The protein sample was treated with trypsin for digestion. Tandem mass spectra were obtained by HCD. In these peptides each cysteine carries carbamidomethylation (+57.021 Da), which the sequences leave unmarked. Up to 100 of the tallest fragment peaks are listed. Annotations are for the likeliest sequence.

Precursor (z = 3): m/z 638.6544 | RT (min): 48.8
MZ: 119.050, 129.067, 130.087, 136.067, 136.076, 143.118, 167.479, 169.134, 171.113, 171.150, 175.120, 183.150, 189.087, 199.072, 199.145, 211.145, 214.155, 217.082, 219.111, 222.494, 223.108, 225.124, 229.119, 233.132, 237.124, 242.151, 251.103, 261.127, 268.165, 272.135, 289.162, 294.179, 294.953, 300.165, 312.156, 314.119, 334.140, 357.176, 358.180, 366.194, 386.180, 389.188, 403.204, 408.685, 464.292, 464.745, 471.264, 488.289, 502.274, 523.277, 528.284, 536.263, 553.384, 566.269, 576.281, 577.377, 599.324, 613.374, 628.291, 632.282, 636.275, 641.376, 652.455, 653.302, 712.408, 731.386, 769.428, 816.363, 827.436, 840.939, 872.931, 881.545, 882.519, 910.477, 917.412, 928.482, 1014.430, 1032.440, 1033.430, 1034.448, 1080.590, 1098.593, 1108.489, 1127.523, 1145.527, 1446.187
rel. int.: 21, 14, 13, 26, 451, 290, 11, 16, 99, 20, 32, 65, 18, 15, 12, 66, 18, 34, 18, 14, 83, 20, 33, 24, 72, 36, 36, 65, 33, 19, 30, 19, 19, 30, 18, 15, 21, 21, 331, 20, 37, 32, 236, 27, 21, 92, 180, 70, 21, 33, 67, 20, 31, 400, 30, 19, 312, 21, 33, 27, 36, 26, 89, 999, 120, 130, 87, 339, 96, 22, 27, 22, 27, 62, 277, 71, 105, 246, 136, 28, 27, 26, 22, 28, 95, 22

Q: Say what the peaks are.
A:
y5	653.30
Imm-Y	136.08
y4	566.27
y6	816.36
internal-PLM[Oxidation]	358.18
internal-PLM[Oxidation]IQ	599.32
a2	143.12
y7	917.41
y8	1032.44
y3	403.20
internal-LPLM[Oxidation]	471.26
internal-PLM[Oxidation]IQI	712.41
y8-H2O	1014.43
b2	171.11
y9	1145.53
b7	769.43
internal-YS-CO	223.11
b5	528.28
internal-LP	211.15
internal-LP-CO	183.15
internal-LM[Oxidation]	261.13
y3-NH3	386.18
internal-YS	251.10
internal-IQ	242.15
y5-NH3	636.28
internal-DT	217.08
internal-ID	229.12
y10-H2O^2+	628.29
b3	268.17
internal-M[Oxidation]IQ	389.19
y1	175.12
y2	289.16
y9-H2O	1127.52
y6^2+	408.69
b8	882.52
b10-H2O	1080.59
b10	1098.59
b6	641.38
internal-LM[Oxidation]-CO	233.13
internal-QID	357.18
a6	613.37
internal-LM[Oxidation]IQ	502.27
y2-NH3	272.14
internal-DT-CO	189.09
internal-IQ-CO	214.16
internal-DT-H2O	199.07

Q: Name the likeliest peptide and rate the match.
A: GLPLM[Oxidation]IQIDTYSYNNR
Probability correct: 99%

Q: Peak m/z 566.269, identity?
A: You are looking at y4 at m/z 566.269, which corresponds to the last 4 residues (YNNR), charge 1+.